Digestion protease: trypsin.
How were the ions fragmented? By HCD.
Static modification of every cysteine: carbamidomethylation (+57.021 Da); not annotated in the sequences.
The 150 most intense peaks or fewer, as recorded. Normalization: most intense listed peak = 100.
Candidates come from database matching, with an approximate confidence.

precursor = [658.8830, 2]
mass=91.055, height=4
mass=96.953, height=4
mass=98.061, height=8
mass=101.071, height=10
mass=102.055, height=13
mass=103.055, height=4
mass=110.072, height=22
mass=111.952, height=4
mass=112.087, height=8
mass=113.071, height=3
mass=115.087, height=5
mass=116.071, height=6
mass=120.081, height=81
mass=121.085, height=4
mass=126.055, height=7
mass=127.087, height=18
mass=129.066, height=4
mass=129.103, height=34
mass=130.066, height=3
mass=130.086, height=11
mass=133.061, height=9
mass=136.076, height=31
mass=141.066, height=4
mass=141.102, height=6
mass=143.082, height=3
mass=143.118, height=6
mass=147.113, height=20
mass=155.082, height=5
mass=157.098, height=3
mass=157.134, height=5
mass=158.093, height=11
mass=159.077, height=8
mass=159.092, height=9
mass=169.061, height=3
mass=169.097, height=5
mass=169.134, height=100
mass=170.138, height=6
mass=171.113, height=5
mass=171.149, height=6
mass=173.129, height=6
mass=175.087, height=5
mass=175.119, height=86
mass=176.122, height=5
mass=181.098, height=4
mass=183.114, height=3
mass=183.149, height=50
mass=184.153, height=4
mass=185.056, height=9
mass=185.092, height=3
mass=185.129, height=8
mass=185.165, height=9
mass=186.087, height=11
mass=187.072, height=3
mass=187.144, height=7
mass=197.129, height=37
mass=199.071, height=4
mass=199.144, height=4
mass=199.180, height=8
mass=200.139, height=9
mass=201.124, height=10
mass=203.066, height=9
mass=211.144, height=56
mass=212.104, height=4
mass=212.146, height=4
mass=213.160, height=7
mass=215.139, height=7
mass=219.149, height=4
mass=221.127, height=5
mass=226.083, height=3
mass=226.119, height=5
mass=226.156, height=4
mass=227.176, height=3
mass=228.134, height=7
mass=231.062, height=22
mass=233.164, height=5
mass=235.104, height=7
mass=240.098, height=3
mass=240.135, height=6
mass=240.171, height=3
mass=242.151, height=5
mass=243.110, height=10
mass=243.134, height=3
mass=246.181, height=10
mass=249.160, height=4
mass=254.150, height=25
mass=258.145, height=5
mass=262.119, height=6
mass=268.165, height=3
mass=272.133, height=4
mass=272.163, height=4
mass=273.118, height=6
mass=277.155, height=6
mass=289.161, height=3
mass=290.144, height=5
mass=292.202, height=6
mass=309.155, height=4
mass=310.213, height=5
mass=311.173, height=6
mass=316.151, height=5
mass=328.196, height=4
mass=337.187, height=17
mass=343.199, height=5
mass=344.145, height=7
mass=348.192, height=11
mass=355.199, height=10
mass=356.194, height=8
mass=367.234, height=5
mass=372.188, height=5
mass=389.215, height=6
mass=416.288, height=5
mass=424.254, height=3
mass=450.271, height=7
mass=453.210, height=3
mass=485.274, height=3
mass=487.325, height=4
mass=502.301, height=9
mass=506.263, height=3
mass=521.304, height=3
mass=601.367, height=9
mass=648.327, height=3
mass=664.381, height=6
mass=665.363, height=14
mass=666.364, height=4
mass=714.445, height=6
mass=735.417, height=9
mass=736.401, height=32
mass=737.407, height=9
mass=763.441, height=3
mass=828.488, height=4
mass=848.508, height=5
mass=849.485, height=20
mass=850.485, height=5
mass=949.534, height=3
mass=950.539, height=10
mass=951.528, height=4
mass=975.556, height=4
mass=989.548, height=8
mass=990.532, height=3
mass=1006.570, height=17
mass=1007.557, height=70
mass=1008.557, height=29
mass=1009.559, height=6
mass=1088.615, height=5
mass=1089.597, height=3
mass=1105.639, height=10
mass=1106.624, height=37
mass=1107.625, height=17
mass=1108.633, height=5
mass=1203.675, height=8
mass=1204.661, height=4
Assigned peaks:
imm. R-NH3: 112.087
imm. Y: 136.076
y1-NH3+: 158.093
y1+: 175.119
y1+ 13C: 176.122
a2+: 183.149
a2+ 13C: 184.153
b2+: 211.144
b2+ 13C: 212.146
VGT-H2O internal: 240.135
PVG internal: 254.150
VGT internal: 258.145
GTI internal: 272.163
y2-NH3+: 273.118
y2+: 290.144
b3-H2O+: 292.202
b3+: 310.213
GTIA internal: 343.199
IAY internal: 348.192
PVGT internal: 355.199
b4+: 367.234
y3-NH3+: 372.188
y3+: 389.215
b5-H2O+: 450.271
y4-NH3+: 485.274
y4+: 502.301
y5+: 665.363
y5+ 13C: 666.364
y6+: 736.401
y6+ 13C: 737.407
y7+: 849.485
y7+ 13C: 850.485
y8+: 950.539
y9-H2O+: 989.548
y9-NH3+: 990.532
y9+: 1007.557
y9+ 13C: 1008.557
y9+ 13C2: 1009.559
y10-H2O+: 1088.615
y10-NH3+: 1089.597
y10+: 1106.624
y10+ 13C: 1107.625
y10+ 13C2: 1108.633
y11+: 1203.675
First choice: LPVGTIAYLVN[Deamidated]R, probability 99%
PTMs: deamidation on N11
Error: +1.1 ppm
Explained intensity: 42%
Bonds covered: 11 of 11
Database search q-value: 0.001
Order not shown by the fragments: none